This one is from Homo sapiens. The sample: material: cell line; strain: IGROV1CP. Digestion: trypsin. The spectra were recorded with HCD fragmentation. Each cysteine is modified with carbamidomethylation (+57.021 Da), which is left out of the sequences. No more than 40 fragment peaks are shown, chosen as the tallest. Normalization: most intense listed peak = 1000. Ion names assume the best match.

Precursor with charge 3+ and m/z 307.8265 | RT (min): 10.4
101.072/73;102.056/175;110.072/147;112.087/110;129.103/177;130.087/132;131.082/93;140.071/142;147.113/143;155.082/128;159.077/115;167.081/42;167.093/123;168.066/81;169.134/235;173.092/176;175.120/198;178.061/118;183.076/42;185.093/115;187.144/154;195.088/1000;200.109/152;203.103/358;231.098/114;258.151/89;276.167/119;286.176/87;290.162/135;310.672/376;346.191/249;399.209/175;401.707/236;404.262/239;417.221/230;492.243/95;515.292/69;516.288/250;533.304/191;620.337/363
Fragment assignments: y1 at 147.113 | y3 at 404.262 | y4 at 533.304 | y5 at 620.337 | y5(2+) at 310.672 | y6(2+) at 346.191 | b2 at 231.098 | y1-18 at 129.103 | y1-17 at 130.087 | y4-18 at 515.292 | y4-18(2+) at 258.151 | y7-18(2+) at 401.707 | a2 at 203.103 | immonium E at 102.056 | immonium R-17 at 112.087
Plausible peptides:
1) TEASETRK [0.99]
Molecular formula: C36H64N12O16; Backbone bonds with an ion: 5 of 7; Protein: Lysine-rich nucleolar protein 1 (KNOP1, Q1ED39); Taxon: Homo sapiens; Stretches of unproven order: T1-E2, T6-R7